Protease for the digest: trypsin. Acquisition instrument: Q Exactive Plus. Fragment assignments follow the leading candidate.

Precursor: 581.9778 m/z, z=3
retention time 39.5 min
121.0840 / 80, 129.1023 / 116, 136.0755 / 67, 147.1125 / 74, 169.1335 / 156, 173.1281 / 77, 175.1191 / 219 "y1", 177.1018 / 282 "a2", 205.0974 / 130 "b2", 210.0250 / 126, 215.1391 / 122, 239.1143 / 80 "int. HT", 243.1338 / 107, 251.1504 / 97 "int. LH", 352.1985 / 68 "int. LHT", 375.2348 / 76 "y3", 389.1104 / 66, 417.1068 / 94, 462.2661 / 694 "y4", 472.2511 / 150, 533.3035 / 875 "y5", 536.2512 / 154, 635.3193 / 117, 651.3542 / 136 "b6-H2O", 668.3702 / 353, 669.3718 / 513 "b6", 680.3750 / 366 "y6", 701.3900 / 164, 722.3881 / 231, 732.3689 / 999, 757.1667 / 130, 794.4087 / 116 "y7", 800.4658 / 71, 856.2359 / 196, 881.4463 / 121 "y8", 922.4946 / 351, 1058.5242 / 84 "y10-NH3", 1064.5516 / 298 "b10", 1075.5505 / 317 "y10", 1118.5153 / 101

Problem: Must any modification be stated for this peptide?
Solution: No reportable modification.

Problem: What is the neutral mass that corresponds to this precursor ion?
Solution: 1742.912 Da; that is (m/z − 1.00728) times 3.

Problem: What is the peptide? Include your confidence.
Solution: GFILHTPPSNFASSIR, probability 99%

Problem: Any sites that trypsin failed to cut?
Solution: There are none.

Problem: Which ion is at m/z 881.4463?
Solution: mz=881.4463; ion=y8; description=the last 8 residues (SNFASSIR), charge 1+

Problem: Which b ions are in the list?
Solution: b2, b6 and b10.